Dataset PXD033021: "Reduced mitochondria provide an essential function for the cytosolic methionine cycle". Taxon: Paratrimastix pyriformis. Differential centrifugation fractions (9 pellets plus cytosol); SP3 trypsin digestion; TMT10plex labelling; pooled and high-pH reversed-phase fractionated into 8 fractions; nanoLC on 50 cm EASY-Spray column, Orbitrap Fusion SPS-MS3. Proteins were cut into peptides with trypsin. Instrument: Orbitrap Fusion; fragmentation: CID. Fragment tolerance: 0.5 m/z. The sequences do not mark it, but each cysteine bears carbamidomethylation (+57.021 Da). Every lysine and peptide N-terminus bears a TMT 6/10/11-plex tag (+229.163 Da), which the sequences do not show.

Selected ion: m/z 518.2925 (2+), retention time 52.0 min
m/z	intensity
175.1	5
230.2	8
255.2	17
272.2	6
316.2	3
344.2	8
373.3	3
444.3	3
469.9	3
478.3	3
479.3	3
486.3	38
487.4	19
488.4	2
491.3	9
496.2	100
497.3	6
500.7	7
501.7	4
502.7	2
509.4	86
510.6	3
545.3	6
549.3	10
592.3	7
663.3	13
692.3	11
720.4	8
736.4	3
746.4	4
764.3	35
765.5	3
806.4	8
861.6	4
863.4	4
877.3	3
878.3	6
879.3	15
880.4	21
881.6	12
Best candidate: NFTATPR
Certainty: secure
Could also be: nothing close
PTMs: only the fixed ones
Elemental formula: C43[13C]4H75N12[15N]O13
Theoretical neutral mass: 1034.5712 Da
Error: -0.7 ppm
Explained intensity: 44%
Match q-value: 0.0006
From protein: protein-synthesizing GTPase (PAPYR_2584, A0ABQ8UPN2)
Location: 279-285
Species: Paratrimastix pyriformis
Neutral mass: 1034.570 Da
Order not fixed by the main ion series: none
Assigned peaks:
| m/z | ion |
|---|---|
| 509.4 | precursor-H2O^2 |
| 764.3 | b5 |
| 255.2 | y2-NH3 |
| 663.3 | b4 |
| 692.3 | y6 |
| 491.3 | b2 |
| 344.2 | b1 |
| 592.3 | b3 |
| 545.3 | y5 |
| 272.2 | y2 |
| 175.1 | y1 |
| 861.6 | b6 |
| 746.4 | b5-H2O |
| 444.3 | y4 |
| 316.2 | a1 |
| 736.4 | a5 |
| 373.3 | y3 |